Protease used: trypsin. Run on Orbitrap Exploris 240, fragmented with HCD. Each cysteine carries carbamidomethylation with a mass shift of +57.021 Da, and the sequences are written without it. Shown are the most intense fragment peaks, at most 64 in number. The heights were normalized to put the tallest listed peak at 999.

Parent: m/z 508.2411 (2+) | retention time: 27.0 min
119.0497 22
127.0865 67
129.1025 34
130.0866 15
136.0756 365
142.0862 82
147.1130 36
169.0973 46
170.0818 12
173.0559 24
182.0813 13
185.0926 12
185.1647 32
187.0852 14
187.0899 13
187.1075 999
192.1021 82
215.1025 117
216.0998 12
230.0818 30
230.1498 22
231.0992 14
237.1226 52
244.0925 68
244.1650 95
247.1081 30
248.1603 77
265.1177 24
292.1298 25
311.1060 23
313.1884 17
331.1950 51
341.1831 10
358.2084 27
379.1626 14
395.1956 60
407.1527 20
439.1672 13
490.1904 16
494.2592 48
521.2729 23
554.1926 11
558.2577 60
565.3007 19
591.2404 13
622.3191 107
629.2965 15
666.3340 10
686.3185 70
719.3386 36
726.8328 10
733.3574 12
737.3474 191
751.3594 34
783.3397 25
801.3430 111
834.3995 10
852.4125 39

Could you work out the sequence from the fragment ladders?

A neutral mass of 1014.468 Da follows from the precursor at m/z 508.2411 with charge 2+.

y series, C-terminal end first, starting from the mass of water plus a proton (19.018):
y1 147.1130: +128.0952 = K
y2 244.1650: +97.0520 = P
y3 358.2084: +114.0434 = N
y4 521.2729: +163.0645 = Y
y5 622.3191: +101.0462 = T
y6 751.3594: +129.0403 = E
y7 852.4125: +101.0531 = T
From the last y ion to the whole peptide (MH+): 163.06 = Y

The matched peptide reads YTETYNPK and has a calculated mass of 1014.466 Da.

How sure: confident, 99%
Annotated peaks: 129.1025 = y1-H2O, 130.0866 = y1-NH3, 136.0756 = Imm-Y, 147.1130 = y1, 237.1226 = a2, 244.1650 = y2, 247.1081 = b2-H2O, 265.1177 = b2, 341.1831 = y3-NH3, 358.2084 = y3, 379.1626 = internal TYN, 521.2729 = y4, 622.3191 = y5, 733.3574 = y6-H2O, 751.3594 = y6, 834.3995 = y7-H2O, 852.4125 = y7